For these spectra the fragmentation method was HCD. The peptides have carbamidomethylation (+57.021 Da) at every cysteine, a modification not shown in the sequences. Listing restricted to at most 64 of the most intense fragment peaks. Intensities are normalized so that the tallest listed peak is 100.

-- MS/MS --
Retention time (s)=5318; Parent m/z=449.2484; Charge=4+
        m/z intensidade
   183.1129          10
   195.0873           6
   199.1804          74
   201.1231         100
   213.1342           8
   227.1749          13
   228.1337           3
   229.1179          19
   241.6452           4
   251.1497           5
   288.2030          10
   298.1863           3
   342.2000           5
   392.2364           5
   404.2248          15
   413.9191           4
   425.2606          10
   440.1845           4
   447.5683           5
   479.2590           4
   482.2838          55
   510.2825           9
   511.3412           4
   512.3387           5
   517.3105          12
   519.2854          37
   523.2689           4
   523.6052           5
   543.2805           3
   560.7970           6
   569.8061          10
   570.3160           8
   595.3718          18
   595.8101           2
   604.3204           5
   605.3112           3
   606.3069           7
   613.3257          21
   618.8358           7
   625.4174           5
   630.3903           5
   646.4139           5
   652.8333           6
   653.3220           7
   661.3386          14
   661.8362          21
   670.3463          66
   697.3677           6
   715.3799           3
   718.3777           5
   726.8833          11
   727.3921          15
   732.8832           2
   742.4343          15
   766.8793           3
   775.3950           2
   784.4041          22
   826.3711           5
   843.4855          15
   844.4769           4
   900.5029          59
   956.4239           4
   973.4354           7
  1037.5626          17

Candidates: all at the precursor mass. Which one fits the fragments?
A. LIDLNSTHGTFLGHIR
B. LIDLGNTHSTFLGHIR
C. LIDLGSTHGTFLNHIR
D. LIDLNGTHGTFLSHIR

Answer: A
Matches among the b and y ions: 20 for A, 16 for B, 11 for C and 11 for D.

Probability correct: 99%
Explained peaks: int(HG) = 195.0873; a2 = 199.1804; int(ID-CO) = 201.1231; y3²⁺ = 213.1342; b2 = 227.1749; int(LN) = 228.1337; int(ID) = 229.1179; y4²⁺ = 241.6452; int(HI) = 251.1497; y2 = 288.2030; y5²⁺ = 298.1863; b3 = 342.2000; y3 = 425.2606; int(NSTH) = 440.1845; y4 = 482.2838; y9-H2O²⁺ = 510.2825; y9²⁺ = 519.2854; y14³⁺ = 523.2689; y14³⁺ iso1 = 523.6052; y10-H2O²⁺ = 560.7970; y10²⁺ = 569.8061; y5 = 595.3718; y11-H2O²⁺ = 604.3204; y11²⁺ = 613.3257; y12-H2O²⁺ = 661.3386; y12-NH3²⁺ = 661.8362; y12²⁺ = 670.3463; y13-NH3²⁺ = 718.3777; y13²⁺ = 726.8833; y6 = 742.4343; y14-H2O²⁺ = 775.3950; y14²⁺ = 784.4041; y7 = 843.4855; y8 = 900.5029; y9 = 1037.5626